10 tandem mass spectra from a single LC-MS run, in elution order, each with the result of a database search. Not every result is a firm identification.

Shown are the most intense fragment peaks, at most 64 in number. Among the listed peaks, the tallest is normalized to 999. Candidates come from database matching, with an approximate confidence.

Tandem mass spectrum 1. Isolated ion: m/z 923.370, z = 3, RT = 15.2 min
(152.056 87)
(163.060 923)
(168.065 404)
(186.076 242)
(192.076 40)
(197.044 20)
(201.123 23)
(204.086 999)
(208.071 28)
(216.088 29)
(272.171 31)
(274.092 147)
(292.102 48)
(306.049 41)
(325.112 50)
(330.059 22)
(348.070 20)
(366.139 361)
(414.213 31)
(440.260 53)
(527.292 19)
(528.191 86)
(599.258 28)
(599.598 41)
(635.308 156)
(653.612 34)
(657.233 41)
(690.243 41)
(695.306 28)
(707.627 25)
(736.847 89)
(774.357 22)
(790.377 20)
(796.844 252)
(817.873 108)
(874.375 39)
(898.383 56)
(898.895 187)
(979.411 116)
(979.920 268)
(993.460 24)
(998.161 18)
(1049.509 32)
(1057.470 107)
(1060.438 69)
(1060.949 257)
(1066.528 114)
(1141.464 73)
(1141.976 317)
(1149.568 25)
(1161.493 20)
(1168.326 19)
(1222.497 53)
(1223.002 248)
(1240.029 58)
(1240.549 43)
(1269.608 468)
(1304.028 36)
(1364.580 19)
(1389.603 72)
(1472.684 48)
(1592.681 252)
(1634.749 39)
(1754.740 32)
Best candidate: VESGENC(+57.02)SSPAPR carrying about 1378 Da of N-glycan of unsettled composition
Confidence: probable
Marked peaks: y2 272.171 | y4 440.260 | y5 527.292 | y7 774.357 | y11 1161.493 | a2 201.123 | ox HexNAc-2H2O 168.065 | ox HexNAc-H2O 186.076 | ox HexNAc 204.086 | ox HexHexNAc 366.139 | ox Hex2HexNAc 528.191 | Y2+++ 599.258 | Y0++ 695.306 | Y1++ 796.844 | Y2++ 898.383 | Y3++ 979.411 | Y4++ 1060.438 | Y5++ 1141.464 | Y0 1389.603 | Y1 1592.681 | Y2+++ iso1 599.598 | Y3++ iso1 979.920

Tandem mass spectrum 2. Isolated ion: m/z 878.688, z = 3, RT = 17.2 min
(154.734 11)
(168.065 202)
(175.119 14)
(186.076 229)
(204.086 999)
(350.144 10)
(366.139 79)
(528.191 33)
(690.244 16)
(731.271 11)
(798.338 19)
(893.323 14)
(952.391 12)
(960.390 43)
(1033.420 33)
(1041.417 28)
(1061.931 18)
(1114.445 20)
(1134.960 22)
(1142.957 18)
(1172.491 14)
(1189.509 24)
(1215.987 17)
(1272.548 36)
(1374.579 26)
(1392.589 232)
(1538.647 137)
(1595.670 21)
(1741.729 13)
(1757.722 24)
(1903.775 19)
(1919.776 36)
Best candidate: not identified

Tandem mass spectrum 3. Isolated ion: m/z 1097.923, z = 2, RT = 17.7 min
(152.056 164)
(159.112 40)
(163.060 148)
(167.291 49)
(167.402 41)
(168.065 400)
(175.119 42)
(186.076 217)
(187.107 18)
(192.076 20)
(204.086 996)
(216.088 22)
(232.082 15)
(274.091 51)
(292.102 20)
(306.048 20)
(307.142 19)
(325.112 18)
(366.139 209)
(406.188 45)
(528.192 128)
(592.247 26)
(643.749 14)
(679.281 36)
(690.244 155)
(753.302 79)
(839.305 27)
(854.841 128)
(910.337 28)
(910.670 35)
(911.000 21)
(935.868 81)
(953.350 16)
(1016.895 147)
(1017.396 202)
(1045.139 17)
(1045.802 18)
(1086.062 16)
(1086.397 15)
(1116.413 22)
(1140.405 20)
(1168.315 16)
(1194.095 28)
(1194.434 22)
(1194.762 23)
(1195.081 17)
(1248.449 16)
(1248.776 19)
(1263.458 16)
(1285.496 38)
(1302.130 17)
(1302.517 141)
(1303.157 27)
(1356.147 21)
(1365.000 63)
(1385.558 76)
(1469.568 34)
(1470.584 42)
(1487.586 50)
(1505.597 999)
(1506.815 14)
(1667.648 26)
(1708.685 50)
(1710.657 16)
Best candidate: SVYNC(+57.02)SGEAC(+57.02)R plus an N-glycan near 892 Da; its composition is open
Confidence: probable
Marked peaks: y1 175.119 | y3 406.188 | y5 592.247 | y6 679.281 | y7 839.305 | y8 953.350 | y9 1116.413 | b2 187.107 | a2 159.112 | ox HexNAc-2H2O 168.065 | ox HexNAc-H2O 186.076 | ox HexNAc 204.086 | ox HexHexNAc 366.139 | ox Hex2HexNAc 528.192 | Y1++ 753.302 | Y2++ 854.841 | Y3++ 935.868 | Y4++ 1016.895 | Y0 1302.517 | Y1 1505.597 | Y2 1708.685 | Y4++ iso1 1017.396

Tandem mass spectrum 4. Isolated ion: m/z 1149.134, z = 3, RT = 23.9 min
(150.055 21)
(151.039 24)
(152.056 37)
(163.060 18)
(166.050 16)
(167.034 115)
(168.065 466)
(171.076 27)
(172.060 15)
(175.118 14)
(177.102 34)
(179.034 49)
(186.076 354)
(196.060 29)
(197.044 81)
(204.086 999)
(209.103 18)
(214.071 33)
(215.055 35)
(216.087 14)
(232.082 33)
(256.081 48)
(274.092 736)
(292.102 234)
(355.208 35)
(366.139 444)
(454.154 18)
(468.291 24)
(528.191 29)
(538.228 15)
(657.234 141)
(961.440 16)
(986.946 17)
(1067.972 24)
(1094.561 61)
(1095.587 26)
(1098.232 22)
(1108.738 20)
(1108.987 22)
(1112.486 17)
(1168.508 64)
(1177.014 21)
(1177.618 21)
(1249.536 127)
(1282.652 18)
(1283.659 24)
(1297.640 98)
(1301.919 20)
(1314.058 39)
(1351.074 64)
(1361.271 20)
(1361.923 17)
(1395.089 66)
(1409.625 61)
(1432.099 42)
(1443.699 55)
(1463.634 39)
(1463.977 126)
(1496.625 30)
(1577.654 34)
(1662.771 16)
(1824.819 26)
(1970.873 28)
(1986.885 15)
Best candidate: N(+2350.83)YSYVIHAK
Confidence: probable
Marked peaks: y3 355.208 | y4 468.291 | ox HexNAc-2H2O 168.065 | ox HexNAc-H2O 186.076 | ox HexNAc 204.086 | ox NeuAc-H2O 274.092 | ox NeuAc 292.102 | ox HexHexNAc 366.139 | ox Hex2HexNAc 528.191 | ox HexHexNAcNeuAc 657.234 | Y0 1094.561 | Y1 1297.640 | Y1+Fuc 1443.699 | Y3 1662.771 | Y4 1824.819 | Y5 1986.885 | int(HA) 209.103

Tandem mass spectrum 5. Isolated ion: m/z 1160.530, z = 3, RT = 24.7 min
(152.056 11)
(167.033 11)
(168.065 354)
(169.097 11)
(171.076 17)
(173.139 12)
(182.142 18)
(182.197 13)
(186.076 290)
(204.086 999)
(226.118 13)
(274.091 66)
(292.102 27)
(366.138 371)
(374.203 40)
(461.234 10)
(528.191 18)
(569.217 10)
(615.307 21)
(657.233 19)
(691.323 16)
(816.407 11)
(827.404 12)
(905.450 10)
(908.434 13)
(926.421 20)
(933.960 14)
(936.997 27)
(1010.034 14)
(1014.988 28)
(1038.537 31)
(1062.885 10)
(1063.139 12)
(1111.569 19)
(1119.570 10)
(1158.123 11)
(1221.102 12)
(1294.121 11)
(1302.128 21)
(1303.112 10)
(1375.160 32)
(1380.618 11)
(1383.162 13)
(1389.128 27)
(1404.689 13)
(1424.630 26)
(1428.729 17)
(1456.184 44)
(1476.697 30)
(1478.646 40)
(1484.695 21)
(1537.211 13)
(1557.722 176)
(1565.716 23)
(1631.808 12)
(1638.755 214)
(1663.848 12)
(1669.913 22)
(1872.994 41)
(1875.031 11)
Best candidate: KIPAINQTITEANEK, glycosylated (about 1810 Da of glycan, composition uncertain)
Confidence: probable
Marked peaks: y4 461.234 | y6 691.323 | y8 905.450 | y13 1428.729 | ox HexNAc-2H2O 168.065 | ox HexNAc-H2O 186.076 | ox HexNAc 204.086 | ox HexHexNAc 366.138 | ox Hex2HexNAc 528.191 | Y1++ 936.997 | Y1+Fuc++ 1010.034 | Y2++ 1038.537 | Y2+Fuc++ 1111.569 | Y3++ 1119.570 | Y0 1669.913 | Y1 1872.994 | int(PA) 169.097

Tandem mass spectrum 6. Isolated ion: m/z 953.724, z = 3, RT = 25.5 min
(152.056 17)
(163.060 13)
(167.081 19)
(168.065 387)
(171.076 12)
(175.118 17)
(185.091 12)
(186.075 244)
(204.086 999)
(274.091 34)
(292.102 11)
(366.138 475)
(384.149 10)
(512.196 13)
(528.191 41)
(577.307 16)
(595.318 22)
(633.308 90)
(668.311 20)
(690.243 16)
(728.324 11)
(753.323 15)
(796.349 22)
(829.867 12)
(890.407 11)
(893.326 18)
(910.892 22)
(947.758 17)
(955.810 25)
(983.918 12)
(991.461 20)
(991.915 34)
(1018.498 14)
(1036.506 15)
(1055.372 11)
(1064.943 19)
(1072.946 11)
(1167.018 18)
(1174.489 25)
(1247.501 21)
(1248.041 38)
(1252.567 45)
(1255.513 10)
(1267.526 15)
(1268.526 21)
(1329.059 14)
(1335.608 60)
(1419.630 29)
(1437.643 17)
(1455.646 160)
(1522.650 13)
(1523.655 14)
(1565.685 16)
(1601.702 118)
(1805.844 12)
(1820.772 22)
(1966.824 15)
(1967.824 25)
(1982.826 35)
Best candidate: NFTAADWGQSR, glycosylated (about 1607 Da of glycan, composition uncertain)
Confidence: probable
Marked peaks: y1 175.118 | y5 633.308 | y8 890.407 | y9 991.461 | ox HexNAc-2H2O 168.065 | ox HexNAc-H2O 186.075 | ox HexNAc 204.086 | ox HexHexNAc 366.138 | ox HexHexNAcFuc 512.196 | ox Hex2HexNAc 528.191 | Y1++ 728.324 | Y2++ 829.867 | Y3++ 910.892 | Y4++ 991.915 | Y5++ 1072.946 | Y0 1252.567 | Y1 1455.646 | Y1+Fuc 1601.702 | Y3 1820.772 | Y4 1982.826

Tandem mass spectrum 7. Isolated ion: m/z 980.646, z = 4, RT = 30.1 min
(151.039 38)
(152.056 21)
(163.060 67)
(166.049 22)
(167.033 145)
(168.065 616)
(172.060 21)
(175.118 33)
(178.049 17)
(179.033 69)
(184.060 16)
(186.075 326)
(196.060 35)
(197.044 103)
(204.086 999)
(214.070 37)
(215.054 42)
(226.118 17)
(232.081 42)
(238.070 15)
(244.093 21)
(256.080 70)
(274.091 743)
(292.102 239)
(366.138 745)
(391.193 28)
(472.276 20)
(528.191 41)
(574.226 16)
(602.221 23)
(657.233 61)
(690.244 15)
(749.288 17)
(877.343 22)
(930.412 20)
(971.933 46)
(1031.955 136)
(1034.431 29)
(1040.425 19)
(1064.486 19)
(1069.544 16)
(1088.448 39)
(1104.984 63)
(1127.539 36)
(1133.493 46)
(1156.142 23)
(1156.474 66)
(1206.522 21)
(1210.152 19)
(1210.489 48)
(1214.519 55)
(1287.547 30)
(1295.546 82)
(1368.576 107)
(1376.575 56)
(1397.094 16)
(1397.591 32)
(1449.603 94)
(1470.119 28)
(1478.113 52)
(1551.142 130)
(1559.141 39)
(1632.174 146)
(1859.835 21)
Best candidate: SFDDHFQHLLN(+2059.73)DSER
Confidence: probable
Marked peaks: y1 175.118 | y3 391.193 | b5 602.221 | b6 749.288 | b7 877.343 | a5 574.226 | ox HexNAc-2H2O 168.065 | ox HexNAc-H2O 186.075 | ox HexNAc 204.086 | ox NeuAc-H2O 274.091 | ox NeuAc 292.102 | ox HexHexNAc 366.138 | ox Hex2HexNAc 528.191 | ox HexHexNAcNeuAc 657.233 | Y0++ 930.412 | Y1++ 1031.955 | Y1+Fuc++ 1104.984 | Y2++ 1133.493 | Y2+Fuc++ 1206.522 | Y3++ 1214.519 | Y4++ 1295.546 | Y5++ 1376.575 | Y0 1859.835

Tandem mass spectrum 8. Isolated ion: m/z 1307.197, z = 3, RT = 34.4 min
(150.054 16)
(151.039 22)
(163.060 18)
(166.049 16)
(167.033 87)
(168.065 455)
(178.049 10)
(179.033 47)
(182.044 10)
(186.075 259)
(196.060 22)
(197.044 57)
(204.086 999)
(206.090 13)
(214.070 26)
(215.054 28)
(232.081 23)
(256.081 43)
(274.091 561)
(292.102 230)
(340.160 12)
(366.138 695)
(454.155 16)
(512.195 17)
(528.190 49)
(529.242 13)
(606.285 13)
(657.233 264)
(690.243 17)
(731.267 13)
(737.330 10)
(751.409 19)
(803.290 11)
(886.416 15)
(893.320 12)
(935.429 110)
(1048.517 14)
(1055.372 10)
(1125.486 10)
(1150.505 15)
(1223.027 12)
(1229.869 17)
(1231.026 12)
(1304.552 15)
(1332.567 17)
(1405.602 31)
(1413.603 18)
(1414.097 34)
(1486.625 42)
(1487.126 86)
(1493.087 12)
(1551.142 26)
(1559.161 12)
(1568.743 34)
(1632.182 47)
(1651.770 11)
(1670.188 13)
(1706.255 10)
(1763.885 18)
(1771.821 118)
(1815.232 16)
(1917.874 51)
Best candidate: AFN(+2350.83)STLPTMAQMEK
Confidence: probable
Marked peaks: y5 606.285 | y6 737.330 | y8 935.429 | y9 1048.517 | b13-NH3 1405.602 | ox HexNAc-2H2O 168.065 | ox HexNAc-H2O 186.075 | ox HexNAc 204.086 | ox NeuAc-H2O 274.091 | ox NeuAc 292.102 | ox HexHexNAc 366.138 | ox HexHexNAcFuc 512.195 | ox Hex2HexNAc 528.190 | ox HexHexNAcNeuAc 657.233 | Y1++ 886.416 | Y5++ 1231.026 | Y0 1568.743 | Y1 1771.821 | Y1+Fuc 1917.874 | int(PTMAQ) 529.242

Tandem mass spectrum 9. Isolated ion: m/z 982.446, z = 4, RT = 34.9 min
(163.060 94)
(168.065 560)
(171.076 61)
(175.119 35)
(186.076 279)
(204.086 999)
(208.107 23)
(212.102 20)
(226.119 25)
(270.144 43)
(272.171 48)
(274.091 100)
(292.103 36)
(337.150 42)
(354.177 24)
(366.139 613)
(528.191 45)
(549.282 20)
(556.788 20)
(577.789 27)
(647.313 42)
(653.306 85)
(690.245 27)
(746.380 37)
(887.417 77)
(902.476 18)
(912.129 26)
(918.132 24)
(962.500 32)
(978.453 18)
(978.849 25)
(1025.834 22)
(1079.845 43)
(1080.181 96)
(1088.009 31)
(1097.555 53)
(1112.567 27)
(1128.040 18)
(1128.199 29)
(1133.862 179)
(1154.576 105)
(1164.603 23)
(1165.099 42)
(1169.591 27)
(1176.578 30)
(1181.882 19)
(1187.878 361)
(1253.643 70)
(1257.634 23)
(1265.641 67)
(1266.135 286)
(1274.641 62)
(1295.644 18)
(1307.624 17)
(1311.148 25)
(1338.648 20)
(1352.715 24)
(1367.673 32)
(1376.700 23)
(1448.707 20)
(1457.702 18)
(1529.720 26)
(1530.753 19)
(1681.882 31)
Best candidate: QPQPNVSELVVGPLPHPSYMR carrying about 1582 Da of N-glycan of unsettled composition
Confidence: probable
Marked peaks: y1 175.119 | y5 653.306 | y7 887.417 | y9 1097.555 | y9++ 549.282 | y10 1154.576 | y10++ 577.789 | y11 1253.643 | y12 1352.715 | y15 1681.882 | b2 226.119 | b3 354.177 | b2-H2O 208.107 | b3-NH3 337.150 | b6-NH3 647.313 | ox HexNAc-2H2O 168.065 | ox HexNAc-H2O 186.076 | ox HexNAc 204.086 | ox HexHexNAc 366.139 | ox Hex2HexNAc 528.191 | Y4+++ 1025.834 | Y5+++ 1079.845 | Y1++ 1274.641 | int(PN) 212.102 | Y5+++ iso1 1080.181

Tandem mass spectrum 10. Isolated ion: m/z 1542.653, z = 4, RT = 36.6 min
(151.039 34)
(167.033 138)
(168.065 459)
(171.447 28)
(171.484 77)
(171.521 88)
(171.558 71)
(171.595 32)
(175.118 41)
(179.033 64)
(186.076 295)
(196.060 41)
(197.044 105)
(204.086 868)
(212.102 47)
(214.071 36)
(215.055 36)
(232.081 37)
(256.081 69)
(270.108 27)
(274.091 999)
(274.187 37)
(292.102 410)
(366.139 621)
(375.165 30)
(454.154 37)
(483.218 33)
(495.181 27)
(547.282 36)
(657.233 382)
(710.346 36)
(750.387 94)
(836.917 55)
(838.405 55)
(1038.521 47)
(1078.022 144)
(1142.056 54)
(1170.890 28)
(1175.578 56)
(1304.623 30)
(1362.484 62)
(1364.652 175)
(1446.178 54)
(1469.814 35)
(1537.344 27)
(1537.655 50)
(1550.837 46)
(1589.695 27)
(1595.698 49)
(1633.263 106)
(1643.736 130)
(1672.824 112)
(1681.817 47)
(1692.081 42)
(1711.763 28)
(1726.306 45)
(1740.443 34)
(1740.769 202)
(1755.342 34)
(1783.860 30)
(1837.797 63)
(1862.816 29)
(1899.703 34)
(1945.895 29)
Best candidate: unknown

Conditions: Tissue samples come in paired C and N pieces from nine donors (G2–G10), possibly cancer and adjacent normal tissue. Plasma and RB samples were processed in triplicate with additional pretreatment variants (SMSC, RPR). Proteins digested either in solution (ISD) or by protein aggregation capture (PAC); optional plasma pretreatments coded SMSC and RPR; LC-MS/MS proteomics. The digesting enzyme was trypsin. For these spectra the fragmentation method was HCD.